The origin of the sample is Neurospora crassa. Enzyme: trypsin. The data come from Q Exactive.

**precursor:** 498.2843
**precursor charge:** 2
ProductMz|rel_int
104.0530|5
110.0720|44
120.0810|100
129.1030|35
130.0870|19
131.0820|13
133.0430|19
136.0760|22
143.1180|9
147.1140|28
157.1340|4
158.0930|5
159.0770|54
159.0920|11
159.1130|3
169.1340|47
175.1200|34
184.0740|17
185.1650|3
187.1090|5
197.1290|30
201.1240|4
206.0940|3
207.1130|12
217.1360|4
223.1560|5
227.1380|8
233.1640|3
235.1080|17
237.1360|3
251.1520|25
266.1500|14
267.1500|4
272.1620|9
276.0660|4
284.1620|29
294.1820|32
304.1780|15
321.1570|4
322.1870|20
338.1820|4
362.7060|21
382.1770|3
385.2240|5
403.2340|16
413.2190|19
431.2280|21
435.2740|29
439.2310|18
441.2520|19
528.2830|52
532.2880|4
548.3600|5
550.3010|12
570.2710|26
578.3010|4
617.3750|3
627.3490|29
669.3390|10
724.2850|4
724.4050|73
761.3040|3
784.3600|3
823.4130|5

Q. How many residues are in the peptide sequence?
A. Residue count: 9.

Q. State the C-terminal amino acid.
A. K, that is, lysine.

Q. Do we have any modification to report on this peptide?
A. Modifications to report: none.

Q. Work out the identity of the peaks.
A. {"147.1140": "y1+", "294.1820": "y2+", "441.2520": "y3+", "528.2830": "y4+", "627.3490": "y5+", "724.4050": "y6+", "362.7060": "y6++", "159.0770": "b2+", "272.1620": "b3+", "129.1030": "y1-H2O+", "130.0870": "y1-NH3+", "131.0820": "a2+", "159.1130": "int. VS-CO", "169.1340": "int. PV-CO", "187.1090": "int. VS", "197.1290": "int. PV", "207.1130": "int. SF-CO", "235.1080": "int. SF", "266.1500": "int. PVS-H2O", "284.1620": "int. PVS", "382.1770": "int. SFF", "431.2280": "int. PVSF", "578.3010": "int. PVSFF", "120.0810": "imm(F)"}

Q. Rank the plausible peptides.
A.
1. TGLPVSFFK, high

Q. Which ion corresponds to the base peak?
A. m/z 120.0810 represents imm(F), namely the immonium ion of phenylalanine.